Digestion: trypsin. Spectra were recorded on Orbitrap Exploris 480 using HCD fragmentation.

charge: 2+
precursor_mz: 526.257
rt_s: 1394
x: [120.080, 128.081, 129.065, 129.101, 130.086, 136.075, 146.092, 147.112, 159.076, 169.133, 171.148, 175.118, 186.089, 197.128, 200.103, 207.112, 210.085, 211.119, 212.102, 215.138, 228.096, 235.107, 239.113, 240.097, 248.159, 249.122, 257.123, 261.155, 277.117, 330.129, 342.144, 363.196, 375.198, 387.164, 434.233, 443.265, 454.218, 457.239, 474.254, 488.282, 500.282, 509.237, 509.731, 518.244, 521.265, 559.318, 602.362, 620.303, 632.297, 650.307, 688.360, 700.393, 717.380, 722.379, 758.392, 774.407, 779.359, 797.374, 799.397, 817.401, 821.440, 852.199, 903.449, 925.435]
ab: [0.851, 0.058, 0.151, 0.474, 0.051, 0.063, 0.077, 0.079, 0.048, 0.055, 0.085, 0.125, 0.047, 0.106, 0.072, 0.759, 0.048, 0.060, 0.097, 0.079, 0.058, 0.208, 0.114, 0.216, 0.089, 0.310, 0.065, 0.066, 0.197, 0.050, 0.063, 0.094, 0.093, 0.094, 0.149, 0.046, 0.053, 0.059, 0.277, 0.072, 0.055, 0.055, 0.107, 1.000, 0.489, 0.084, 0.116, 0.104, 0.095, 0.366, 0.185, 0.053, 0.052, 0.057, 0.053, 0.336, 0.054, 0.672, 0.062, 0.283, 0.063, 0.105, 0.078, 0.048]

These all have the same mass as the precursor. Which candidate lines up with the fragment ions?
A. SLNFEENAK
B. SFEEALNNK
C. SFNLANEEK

Pick B, SFEEALNNK.

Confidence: near certain, 99%
Ions assigned:
  120.08 F immonium
  129.10 y1-18
  130.09 y1-17
  147.11 y1
  207.11 a2
  235.11 b2
  261.16 y2
  330.13 internal EEA
  375.20 y3
  488.28 y4
  559.32 y5
  688.36 y6
  799.40 y7-18
  817.40 y7